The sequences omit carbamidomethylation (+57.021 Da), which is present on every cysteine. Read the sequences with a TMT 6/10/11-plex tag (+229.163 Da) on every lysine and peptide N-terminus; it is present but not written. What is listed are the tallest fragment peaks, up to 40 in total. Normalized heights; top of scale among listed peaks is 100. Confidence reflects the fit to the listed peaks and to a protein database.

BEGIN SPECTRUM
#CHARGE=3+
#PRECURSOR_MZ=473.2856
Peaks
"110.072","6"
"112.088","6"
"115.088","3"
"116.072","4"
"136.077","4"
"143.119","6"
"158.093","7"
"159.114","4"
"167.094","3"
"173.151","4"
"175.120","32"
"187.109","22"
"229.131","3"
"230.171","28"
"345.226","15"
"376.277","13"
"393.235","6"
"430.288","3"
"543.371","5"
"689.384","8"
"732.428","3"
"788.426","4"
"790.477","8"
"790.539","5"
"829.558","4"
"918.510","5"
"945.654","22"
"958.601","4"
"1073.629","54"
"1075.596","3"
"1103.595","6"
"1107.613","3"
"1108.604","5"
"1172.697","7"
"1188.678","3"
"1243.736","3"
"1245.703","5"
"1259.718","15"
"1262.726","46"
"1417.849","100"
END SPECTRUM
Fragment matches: {"y1 +R": 175.120, "y3 +VA": 345.226, "y7": 1075.596, "b3 +LKQ(+0.98)": 829.558, "b4 +E": 958.601, "b5 +D": 1073.629, "b6 +V": 1172.697, "b7 +A": 1243.736, "y1-NH3": 158.093, "y2-NH3": 229.131, "p": 1417.849, "Imm-R-NH3": 112.088, "tag ion": 230.171}
Proposed peptide: LKQ(+0.98)EDVAR
Confidence in the match: 98%
Runners-up: -
Modifications: deamidation on Q3
Error: +0.5 ppm
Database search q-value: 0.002
Protein match: Helix-turn-helix XRE-family like protein (H16_B1672, Q0K0L7)
Species: Cupriavidus necator

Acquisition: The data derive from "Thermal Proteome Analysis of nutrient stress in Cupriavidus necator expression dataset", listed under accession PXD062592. This sample is of Cupriavidus necator H16 origin. Experimental condition: strain: H16; material: cells. Protein digestion was performed with trypsin. MS instrument: Q Exactive. Processing: isotope clusters collapsed and converted to charge 1; other peaks left as measured.